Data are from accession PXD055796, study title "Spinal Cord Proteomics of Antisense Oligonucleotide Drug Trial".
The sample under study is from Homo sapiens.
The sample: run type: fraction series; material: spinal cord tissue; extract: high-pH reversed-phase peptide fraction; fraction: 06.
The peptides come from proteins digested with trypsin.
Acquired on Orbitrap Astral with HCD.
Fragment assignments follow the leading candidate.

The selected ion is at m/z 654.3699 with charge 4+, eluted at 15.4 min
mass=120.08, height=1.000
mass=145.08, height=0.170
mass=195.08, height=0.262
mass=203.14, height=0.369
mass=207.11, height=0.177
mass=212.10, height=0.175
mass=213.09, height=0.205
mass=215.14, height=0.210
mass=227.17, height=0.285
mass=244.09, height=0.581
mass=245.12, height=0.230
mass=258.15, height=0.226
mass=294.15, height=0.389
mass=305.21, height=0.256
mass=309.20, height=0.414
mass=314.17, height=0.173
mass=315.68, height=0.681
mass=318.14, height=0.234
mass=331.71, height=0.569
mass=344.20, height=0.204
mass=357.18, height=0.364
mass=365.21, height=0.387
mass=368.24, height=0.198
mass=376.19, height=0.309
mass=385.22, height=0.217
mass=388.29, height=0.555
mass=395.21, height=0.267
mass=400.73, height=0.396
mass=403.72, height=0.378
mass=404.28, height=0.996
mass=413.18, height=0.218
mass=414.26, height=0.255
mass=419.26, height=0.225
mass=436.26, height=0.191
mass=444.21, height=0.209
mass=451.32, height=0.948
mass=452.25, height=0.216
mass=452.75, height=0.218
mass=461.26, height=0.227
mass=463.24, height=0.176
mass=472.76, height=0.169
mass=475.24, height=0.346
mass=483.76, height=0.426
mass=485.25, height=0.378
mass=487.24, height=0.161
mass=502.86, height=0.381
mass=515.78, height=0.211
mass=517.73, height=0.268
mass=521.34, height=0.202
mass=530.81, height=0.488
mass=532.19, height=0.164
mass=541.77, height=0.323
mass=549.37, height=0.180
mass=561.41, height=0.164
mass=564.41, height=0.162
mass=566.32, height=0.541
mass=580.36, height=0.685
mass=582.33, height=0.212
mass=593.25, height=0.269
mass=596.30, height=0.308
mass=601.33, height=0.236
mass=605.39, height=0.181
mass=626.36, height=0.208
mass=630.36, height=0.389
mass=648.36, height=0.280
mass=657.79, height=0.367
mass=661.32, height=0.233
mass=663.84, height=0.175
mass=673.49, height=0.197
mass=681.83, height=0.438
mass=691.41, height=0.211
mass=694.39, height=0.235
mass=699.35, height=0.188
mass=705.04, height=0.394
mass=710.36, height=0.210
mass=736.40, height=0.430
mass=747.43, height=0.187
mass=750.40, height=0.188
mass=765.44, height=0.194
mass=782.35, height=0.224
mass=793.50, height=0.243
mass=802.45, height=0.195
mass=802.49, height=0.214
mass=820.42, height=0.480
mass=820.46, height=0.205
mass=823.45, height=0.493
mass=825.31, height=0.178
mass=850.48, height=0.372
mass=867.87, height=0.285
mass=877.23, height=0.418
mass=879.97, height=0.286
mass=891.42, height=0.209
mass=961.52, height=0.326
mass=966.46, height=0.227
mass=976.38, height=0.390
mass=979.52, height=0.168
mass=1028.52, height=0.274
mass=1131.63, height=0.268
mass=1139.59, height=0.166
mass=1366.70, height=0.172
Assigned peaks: y1 +K(+304.21) 451.32; y2 +E 580.36; y4 +QD 823.45; b1 +(+304.21)-N 419.26; b3 +QT 648.36; b4 +V 747.43; b6 +VD 961.52; b8 +VA 1131.63; b3-H2O 630.36; immonium F 120.08; whole tag 305.21
Matches:
- (+304.21)-NQTVVDVAVLTSFLQDEK(+304.21) | fairly high, 90%
Monoisotopic mass: 2613.4511 Da; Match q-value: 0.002; Residues whose order the peaks leave open: Q2-T3, V5-D6, V7-A8, V9-L14, Q15-D16